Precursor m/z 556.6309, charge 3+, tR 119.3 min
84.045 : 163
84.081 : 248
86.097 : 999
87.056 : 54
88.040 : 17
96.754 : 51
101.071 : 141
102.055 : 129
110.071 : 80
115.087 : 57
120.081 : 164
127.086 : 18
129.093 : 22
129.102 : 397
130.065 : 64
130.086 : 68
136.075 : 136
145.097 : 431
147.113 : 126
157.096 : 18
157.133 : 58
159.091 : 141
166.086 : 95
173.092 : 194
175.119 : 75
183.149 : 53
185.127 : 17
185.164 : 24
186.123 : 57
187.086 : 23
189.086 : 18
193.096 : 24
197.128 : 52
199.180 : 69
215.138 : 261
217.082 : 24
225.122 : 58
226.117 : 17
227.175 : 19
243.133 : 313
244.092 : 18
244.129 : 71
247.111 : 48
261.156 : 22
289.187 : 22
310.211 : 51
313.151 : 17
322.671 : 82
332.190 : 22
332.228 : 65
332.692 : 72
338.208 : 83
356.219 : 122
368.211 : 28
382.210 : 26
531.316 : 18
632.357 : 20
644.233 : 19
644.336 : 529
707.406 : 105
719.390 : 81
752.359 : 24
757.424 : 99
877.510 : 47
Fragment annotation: 147.113 (y_1), 289.187 (y_3), 145.097 (y_3(2+)), 531.316 (y_5), 632.357 (y_6), 719.390 (y_7), 382.210 (b_7(2+)), 129.102 (y_1-18), 130.086 (y_1-17), 84.045 (Imm-E-18), 84.081 (Imm-K-17), 86.097 (Imm-L/I), 102.055 (Imm-E), 110.071 (Imm-H), 159.091 (Imm-W)
First choice: HKSEPLAWSTELAAK 0.90
Explained intensity: 44%
Cleavages seen: 6 of 14
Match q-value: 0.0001
Source protein: SCP domain-containing protein (TRIADDRAFT_63799, B3RTD2)
Residues: 255-269

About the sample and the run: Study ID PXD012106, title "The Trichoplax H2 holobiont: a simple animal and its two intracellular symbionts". The specimen is from Trichoplax sp. H2. Sample conditions: material: whole animals. Peptides were produced with trypsin as the protease. The fragmentation method was HCD, and the measurements were made on Q Exactive.